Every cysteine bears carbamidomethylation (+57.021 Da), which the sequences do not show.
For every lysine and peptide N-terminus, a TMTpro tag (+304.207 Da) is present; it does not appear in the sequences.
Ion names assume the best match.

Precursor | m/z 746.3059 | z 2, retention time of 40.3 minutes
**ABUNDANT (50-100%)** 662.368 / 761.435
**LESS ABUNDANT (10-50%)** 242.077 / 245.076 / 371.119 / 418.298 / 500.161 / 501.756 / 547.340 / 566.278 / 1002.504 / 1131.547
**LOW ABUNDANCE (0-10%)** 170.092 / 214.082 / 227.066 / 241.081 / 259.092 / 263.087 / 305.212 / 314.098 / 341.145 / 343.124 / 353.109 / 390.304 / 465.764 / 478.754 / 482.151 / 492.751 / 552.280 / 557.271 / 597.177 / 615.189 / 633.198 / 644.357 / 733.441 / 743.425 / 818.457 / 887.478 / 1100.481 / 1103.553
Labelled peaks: 263.087 y2 +ED; 418.298 b1 +I; 547.340 b2 +E; 662.368 b3 +D; 761.435 b4 +V; 818.457 b5 +G; 1100.481 b7 +S(+79.97)D; 245.076 y2-H2O; 633.198 y6-H3PO4; 644.357 b3-H2O; 743.425 b4-H2O; 887.478 b6-H3PO4; 1002.504 b7-H3PO4; 1131.547 b8-H3PO4; 390.304 a1; 733.441 a4; 241.081 int. EE-H2O; 259.092 int. EE; 305.212 whole tag
Proposed peptide: IEDVGS(+79.97)DEED (confidence 99%)
Formula: C51[13C]7H92N11[15N]2O30P; Calculated mass: 1490.5986 Da; Mass error: -0.9 ppm; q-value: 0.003; Precursor neutral mass: 1490.597 Da; Termini: one end was not made by the enzyme; Order taken from the database: S6-D7, E9-D10

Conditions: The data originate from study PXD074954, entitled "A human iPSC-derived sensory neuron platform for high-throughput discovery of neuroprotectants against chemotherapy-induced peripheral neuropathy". The sample was taken from Homo sapiens. Proteins were subjected to digestion with trypsin. Fragmentation was carried out by HCD, with Orbitrap Ascend as the instrument.